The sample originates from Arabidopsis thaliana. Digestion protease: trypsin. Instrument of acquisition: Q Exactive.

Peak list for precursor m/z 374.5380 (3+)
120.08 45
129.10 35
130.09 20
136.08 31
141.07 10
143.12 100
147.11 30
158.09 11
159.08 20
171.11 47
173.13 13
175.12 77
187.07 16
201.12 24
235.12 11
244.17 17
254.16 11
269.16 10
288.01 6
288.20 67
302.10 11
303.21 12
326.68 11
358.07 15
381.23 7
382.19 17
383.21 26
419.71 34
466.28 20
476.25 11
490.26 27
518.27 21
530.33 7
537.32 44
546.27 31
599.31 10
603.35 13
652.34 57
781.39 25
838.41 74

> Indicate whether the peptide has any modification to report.
Modifications to report: none.

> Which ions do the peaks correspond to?
175.12 y1, 303.21 y2, 466.28 y3, 537.32 y4, 269.16 y4^2, 652.34 y5, 326.68 y5^2, 781.39 y6, 838.41 y7, 419.71 y7^2, 476.25 y8^2, 171.11 b2, 158.09 y1-NH3, 382.19 y6-H2O^2, 143.12 a2, 159.08 internal-GE-CO, 187.07 internal-GE, 302.10 internal-GED, 136.08 imm. Y

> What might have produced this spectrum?
AVLGEDAYKR, high

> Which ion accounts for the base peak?
The peak at m/z 143.12 is assigned to a2, which represents the first 2 residues (AV), charge 1+, minus CO.

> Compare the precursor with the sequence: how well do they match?
Expected m/z 374.5365; deviation +4.0 ppm.

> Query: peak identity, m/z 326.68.
Peak at m/z 326.68, assigned y5^2: the last 5 residues (DAYKR), charge 2+.